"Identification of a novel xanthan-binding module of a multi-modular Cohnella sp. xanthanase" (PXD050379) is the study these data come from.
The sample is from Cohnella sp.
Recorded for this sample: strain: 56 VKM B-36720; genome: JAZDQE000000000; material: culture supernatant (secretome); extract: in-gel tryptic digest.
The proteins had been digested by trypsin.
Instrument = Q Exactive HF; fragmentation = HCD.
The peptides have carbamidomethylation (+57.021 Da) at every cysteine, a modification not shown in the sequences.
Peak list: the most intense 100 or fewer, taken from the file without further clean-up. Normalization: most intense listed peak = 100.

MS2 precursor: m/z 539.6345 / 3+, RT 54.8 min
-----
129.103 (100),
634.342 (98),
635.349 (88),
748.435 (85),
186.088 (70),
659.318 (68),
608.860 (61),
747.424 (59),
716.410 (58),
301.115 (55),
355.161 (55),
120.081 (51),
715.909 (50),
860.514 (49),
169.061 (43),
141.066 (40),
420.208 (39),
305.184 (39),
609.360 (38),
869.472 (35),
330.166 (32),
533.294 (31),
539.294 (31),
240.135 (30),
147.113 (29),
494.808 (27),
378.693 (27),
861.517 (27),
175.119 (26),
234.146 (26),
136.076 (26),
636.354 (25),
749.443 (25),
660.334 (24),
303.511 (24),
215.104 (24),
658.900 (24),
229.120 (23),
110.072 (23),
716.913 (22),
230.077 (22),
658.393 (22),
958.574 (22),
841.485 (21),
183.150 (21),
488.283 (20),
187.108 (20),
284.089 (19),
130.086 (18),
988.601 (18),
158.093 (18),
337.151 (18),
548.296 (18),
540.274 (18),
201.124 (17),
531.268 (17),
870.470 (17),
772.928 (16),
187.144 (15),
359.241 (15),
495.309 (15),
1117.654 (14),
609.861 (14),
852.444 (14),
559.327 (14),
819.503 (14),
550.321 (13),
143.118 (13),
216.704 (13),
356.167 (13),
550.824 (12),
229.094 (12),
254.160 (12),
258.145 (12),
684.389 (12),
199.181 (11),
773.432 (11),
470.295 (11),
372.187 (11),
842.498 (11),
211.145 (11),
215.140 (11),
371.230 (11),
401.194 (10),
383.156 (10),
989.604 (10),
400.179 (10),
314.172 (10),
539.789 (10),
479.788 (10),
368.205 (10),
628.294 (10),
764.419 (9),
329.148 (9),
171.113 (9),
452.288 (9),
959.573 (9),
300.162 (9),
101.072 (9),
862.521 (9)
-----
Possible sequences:
#1 RPNYQPLLFEALR (firm)
Monoisotopic mass: 1615.8835 Da
Precursor error: -1.1 ppm
Precursor neutral mass: 1615.882 Da
Fragment assignments: immonium Q = 101.072, immonium F = 120.081, immonium Y = 136.076, y1-NH3+ = 158.093, y1+ = 175.119, b2+ = 254.160, int. EAL = 314.172, b5++ = 330.166, y3+ = 359.241, b3+ = 368.205, b6++ = 378.693, int. QPLL = 452.288, y8++ = 479.788, y4+ = 488.283, b4+ = 531.268, y6+ = 748.435, y6+ isotope = 749.443, b7-NH3+ = 852.444, y8+ = 958.574, y8+ isotope = 959.573